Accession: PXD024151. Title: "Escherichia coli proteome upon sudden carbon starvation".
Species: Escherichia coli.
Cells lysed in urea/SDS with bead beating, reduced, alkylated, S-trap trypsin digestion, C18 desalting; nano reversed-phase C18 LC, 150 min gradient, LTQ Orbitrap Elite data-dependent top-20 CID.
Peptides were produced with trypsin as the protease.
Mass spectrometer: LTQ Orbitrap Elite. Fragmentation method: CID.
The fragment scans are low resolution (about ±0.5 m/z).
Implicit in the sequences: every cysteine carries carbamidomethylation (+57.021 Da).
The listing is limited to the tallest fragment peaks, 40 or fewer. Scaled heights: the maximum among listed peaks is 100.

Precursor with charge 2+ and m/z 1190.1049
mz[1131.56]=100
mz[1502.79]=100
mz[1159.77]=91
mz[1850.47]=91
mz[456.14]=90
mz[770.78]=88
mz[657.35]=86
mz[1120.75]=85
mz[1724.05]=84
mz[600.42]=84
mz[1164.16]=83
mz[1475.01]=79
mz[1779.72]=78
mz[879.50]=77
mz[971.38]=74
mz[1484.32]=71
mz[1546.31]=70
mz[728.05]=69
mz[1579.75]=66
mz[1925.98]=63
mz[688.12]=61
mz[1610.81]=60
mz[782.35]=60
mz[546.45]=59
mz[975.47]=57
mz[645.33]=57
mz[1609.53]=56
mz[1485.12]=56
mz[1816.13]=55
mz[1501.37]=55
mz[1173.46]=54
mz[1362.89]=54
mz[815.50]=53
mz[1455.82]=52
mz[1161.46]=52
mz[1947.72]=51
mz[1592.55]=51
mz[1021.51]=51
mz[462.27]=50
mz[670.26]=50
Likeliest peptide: GATLIGSGIETMQQISM(+15.99)VGNDLK 0.90
Calculated mass: 2378.1821 Da
Matched intensity: 28%
Bond coverage: 9 of 22
Protein match: Metalloprotease TldD (tldD, P0AGG8)
Protein positions: 424-446
Protein's organism: Escherichia coli
Observed mass: 2378.195 Da
Order not shown by the fragments: G1-I5, G6-S7, E10-M12, Q14-I15, S16-M17, G19-K23
Fragment annotation:
mz[1131.56]=100 b(12)
mz[1502.79]=100 ?
mz[1159.77]=91 ?
mz[1850.47]=91 ?
mz[456.14]=90 b(5)
mz[770.78]=88 ?
mz[657.35]=86 b(8)
mz[1120.75]=85 y(10)
mz[1724.05]=84 ?
mz[600.42]=84 b(7)
mz[1164.16]=83 ?
mz[1475.01]=79 ?
mz[1779.72]=78 y(16)
mz[879.50]=77 y(8)
mz[971.38]=74 ?
mz[1484.32]=71 ?
mz[1546.31]=70 ?
mz[728.05]=69 ?
mz[1579.75]=66 ?
mz[1925.98]=63 ?
mz[688.12]=61 ?
mz[1610.81]=60 ?
mz[782.35]=60 ?
mz[546.45]=59 y(5)
mz[975.47]=57 ?
mz[645.33]=57 y(6)
mz[1609.53]=56 y(14)
mz[1485.12]=56 ?
mz[1816.13]=55 ?
mz[1501.37]=55 ?
mz[1173.46]=54 ?
mz[1362.89]=54 ?
mz[815.50]=53 ?
mz[1455.82]=52 ?
mz[1161.46]=52 ?
mz[1947.72]=51 ?
mz[1592.55]=51 ?
mz[1021.51]=51 ?
mz[462.27]=50 ?
mz[670.26]=50 ?